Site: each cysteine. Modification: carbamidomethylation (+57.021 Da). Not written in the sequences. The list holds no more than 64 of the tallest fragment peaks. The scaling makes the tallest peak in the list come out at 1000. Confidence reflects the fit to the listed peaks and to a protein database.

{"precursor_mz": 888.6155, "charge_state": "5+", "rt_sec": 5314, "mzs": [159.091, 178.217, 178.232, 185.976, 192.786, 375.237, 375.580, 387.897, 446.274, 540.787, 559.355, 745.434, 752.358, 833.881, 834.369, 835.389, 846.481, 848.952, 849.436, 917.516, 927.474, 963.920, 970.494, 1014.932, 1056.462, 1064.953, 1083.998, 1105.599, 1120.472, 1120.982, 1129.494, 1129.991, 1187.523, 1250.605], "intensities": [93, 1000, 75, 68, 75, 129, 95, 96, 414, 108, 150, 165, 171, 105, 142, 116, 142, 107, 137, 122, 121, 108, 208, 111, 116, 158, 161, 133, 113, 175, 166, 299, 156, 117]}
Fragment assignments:
immonium W: 159.09
y3: 375.24
y4: 446.27
y5: 559.36
y6: 745.43
y7: 846.48
y14^2: 848.95
y8: 917.52
b16^2: 963.92
y17^2: 970.49
b18-NH3^2: 1056.46
b18^2: 1064.95
y10: 1105.60
b19-H2O^2: 1120.47
b19-NH3^2: 1120.98
b19^2: 1129.49
b19^2 13C: 1129.99
Peptide matches:
1) MTVAHMWFDNQIHEADTTENQSGVSFDK(+114.04)TSATWLALSR, good
Calculated mass: 4438.0383 Da
Precursor mass error: +0.6 ppm
Matched intensity: 50%
Bonds covered: 12 of 37
Taxon: Homo sapiens
Precursor neutral mass: 4438.041 Da
Order not shown by the fragments: M1-D16, N20-Q21, S22-V24, S25-K28, T29-S30, L36-R38

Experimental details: Source species: Homo sapiens. Protein digestion was performed with trypsin. Acquired on Orbitrap Fusion Lumos with HCD.